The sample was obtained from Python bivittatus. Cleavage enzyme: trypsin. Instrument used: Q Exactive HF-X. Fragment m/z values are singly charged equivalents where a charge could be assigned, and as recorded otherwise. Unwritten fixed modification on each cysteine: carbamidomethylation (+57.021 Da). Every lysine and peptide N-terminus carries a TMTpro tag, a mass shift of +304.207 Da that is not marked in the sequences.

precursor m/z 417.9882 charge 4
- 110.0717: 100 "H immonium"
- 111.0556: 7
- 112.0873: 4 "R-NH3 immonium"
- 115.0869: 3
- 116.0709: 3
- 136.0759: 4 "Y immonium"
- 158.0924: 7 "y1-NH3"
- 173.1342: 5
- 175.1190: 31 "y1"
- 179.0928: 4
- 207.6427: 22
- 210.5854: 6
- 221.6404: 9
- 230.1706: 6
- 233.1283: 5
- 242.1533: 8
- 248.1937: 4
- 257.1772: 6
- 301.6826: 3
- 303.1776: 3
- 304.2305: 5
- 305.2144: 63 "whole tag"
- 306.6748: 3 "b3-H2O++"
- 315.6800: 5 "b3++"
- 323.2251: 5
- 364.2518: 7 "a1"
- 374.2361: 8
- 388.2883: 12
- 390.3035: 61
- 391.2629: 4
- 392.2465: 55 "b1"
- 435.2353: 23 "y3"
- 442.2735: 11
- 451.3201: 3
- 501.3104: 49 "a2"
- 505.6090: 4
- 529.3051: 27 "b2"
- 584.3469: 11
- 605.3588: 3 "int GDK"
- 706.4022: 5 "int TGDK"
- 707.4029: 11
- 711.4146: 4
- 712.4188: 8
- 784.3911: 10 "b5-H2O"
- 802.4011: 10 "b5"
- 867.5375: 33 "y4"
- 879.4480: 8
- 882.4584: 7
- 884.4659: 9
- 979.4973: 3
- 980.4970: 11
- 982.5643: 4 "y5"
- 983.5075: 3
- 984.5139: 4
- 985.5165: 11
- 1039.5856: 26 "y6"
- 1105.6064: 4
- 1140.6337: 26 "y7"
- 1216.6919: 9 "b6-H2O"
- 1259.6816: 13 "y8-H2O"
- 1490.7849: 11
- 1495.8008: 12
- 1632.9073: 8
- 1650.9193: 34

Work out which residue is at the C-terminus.
Residue: arginine (R).

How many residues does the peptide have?
The peptide has 9 residues.

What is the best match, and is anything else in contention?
{"SHTGDKPYR": "99%"}